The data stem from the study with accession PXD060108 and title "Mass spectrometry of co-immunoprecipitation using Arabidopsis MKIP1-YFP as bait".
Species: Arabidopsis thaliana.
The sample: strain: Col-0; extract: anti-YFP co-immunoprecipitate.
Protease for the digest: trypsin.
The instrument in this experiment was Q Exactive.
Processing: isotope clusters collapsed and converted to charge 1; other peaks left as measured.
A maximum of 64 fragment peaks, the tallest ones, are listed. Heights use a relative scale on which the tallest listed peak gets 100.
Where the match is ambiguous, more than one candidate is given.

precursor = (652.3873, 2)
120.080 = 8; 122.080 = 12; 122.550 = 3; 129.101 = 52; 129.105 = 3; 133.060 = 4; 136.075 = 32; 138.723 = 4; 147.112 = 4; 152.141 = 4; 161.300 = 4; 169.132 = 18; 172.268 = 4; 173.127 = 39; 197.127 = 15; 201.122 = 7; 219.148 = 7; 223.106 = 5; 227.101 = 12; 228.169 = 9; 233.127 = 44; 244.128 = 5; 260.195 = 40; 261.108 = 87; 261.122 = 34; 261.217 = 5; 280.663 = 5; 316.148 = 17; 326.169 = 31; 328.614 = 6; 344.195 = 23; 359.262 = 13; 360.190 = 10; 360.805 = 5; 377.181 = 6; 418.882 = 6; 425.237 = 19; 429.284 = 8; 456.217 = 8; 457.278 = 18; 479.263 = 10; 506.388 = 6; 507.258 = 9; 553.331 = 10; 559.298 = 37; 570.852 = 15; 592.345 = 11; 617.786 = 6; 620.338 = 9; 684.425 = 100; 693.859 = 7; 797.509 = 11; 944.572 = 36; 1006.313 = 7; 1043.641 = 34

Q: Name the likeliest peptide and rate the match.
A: YPVFIPEVVKL (99%)

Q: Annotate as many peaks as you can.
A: 120.080 immonium F; 136.075 immonium Y; 169.132 int(PV-CO); 197.127 int(PV); 227.101 int(PE); 228.169 int(VK); 233.127 a2+; 260.195 y2+; 261.122 b2+; 326.169 int(PEV); 344.195 int(PVF); 359.262 y3+; 360.190 b3+; 425.237 int(PEVV); 457.278 int(PVFI); 479.263 a4+; 507.258 b4+; 553.331 int(PEVVK); 570.852 y10++; 592.345 a5+; 620.338 b5+; 684.425 y6+; 797.509 y7+; 944.572 y8+; 1043.641 y9+

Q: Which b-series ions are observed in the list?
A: b2, b3, b4 and b5.

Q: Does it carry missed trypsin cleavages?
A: 1, namely after K10.

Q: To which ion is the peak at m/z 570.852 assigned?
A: The ion y10++ accounts for m/z 570.852: the last 10 residues (PVFIPEVVKL), charge 2+.